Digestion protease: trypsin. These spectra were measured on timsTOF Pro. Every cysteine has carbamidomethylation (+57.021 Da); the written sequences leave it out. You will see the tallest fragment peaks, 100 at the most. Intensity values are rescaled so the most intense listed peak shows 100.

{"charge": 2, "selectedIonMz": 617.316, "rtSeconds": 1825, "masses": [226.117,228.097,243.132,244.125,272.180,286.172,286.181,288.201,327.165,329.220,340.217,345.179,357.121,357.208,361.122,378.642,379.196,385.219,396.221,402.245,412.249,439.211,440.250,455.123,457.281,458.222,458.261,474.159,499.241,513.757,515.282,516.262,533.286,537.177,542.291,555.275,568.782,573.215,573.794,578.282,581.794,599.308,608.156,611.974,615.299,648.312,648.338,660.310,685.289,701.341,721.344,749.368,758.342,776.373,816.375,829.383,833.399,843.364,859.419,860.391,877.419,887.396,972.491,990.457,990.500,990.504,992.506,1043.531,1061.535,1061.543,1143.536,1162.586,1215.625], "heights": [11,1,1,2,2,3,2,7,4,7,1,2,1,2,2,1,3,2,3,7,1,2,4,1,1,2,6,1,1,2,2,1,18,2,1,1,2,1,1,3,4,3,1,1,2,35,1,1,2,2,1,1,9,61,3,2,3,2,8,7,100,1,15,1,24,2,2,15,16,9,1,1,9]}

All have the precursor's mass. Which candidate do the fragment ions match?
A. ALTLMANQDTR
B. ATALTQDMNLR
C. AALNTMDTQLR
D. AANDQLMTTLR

Selected: B, ATALTQDMNLR. b and y ions matched: 3 for A, 15 for B, 3 for C and 3 for D.

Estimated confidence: almost certain
Fragment annotation: 288.201 (y2); 402.245 (y3); 533.286 (y4); 648.312 (y5); 776.373 (y6); 877.419 (y7); 439.211 (y7++); 990.504 (y8); 1061.543 (y9); 1162.586 (y10); 581.794 (y10++); 244.125 (b3); 357.208 (b4); 458.261 (b5); 701.341 (b7); 385.219 (y3-NH3); 516.262 (y4-NH3); 859.419 (y7-H2O); 860.391 (y7-NH3); 972.491 (y8-H2O); 1043.531 (y9-H2O); 226.117 (b3-H2O); 440.250 (b5-H2O); 329.220 (a4); 458.222 (internal-LTQD)